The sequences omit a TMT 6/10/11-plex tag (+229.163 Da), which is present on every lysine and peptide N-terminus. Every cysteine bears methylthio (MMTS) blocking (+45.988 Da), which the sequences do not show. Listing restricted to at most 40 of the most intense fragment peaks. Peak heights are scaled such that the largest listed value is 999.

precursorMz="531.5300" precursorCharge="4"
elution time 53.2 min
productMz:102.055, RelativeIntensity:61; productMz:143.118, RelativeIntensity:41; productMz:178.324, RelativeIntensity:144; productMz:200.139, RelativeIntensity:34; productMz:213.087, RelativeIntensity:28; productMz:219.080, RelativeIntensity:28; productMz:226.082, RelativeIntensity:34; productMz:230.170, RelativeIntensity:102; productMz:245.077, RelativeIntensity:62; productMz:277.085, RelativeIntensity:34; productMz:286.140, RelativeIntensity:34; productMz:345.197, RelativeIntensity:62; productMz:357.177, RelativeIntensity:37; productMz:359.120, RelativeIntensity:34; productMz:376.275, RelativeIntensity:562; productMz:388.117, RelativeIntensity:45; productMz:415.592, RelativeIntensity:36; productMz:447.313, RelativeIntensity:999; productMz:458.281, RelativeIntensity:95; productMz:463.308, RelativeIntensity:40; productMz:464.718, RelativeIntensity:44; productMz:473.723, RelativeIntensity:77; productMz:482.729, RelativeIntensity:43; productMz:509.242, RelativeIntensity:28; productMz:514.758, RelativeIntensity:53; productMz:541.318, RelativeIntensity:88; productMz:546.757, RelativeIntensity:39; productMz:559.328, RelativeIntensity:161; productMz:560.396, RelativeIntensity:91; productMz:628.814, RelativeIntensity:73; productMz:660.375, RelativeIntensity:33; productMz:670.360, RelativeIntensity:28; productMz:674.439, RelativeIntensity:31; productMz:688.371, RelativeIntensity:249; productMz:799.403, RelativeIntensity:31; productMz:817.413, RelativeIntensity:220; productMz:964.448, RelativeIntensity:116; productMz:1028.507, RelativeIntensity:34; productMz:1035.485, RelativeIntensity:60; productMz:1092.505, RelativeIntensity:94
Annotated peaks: 376.275 (y1); 447.313 (y2); 560.396 (y3); 674.439 (y4); 345.197 (b1); 458.281 (b2); 559.328 (b3); 688.371 (b4); 817.413 (b5); 964.448 (b6); 1035.485 (b7); 1092.505 (b8); 541.318 (b3-H2O); 670.360 (b4-H2O); 799.403 (b5-H2O); 1028.507 (b8-CH4SO); 660.375 (a4); 219.080 (internal-M[Oxidation]A); 245.077 (internal-DE); 277.085 (internal-EM[Oxidation]); 286.140 (internal-GLD); 357.177 (internal-ENI); 359.120 (internal-DEN); 102.055 (E immonium); 230.170 (tag ion)
Peptide call: N[Deamidated]LTEEM[Oxidation]AGLDENIAK (99%)
Modifications: deamidation on N1 and oxidation on M6; Formula: C84[13C]8H153N19[15N]2O33S; Calculated monoisotopic mass: 2122.0869 Da; Intensity explained: 82%; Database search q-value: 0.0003; Measured neutral mass: 2122.091 Da; Order not shown by the fragments: L9-E11

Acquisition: The sample was prepared from Mus musculus. Sample details: strain: C57BL/6J; material: quadriceps muscle; extract: TiO2 phosphopeptide enrichment (acetyl-lysine flow-through); sex: male; mixed groups: young, aged, aged + Corylin, pooled reference. The digest was prepared with trypsin. These spectra were measured on Orbitrap Fusion Lumos.